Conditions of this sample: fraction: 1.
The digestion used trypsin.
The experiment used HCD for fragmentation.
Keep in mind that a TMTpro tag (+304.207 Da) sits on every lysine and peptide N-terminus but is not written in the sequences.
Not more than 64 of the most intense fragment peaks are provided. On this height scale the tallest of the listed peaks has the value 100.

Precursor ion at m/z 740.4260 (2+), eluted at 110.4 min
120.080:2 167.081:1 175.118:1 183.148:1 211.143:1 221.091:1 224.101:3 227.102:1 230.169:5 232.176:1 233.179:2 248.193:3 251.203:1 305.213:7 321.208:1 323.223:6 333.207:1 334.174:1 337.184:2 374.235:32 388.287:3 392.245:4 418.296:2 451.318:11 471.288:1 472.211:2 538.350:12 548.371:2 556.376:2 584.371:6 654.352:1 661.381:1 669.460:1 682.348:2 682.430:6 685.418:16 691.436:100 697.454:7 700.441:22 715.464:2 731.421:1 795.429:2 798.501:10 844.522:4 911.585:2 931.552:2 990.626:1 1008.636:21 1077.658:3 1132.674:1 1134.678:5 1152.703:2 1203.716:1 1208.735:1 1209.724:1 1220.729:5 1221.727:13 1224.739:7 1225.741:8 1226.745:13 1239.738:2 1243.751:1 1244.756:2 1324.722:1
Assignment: S(ph)PIIFSK
Confidence: very strong
Competing matches: nothing close
Monoisotopic mass: 1478.8395 Da | Error: -1.4 ppm | Share of listed intensity explained: 55% | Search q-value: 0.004 | Measured neutral mass: 1478.837 Da
Annotation:
120.080,imm(F)
183.148,internal PI-CO
211.143,internal PI
305.213,cleaved tag
451.318,y1
471.288,b2-H3PO4
472.211,b1
538.350,y2
584.371,b3-H3PO4
654.352,a3
682.348,b3
685.418,y3
691.436,prec-H3PO4++
697.454,b4-H3PO4
731.421,prec-H2O++
795.429,b4
798.501,y4
844.522,b5-H3PO4
911.585,y5
931.552,b6-H3PO4
990.626,y6-H2O
1008.636,y6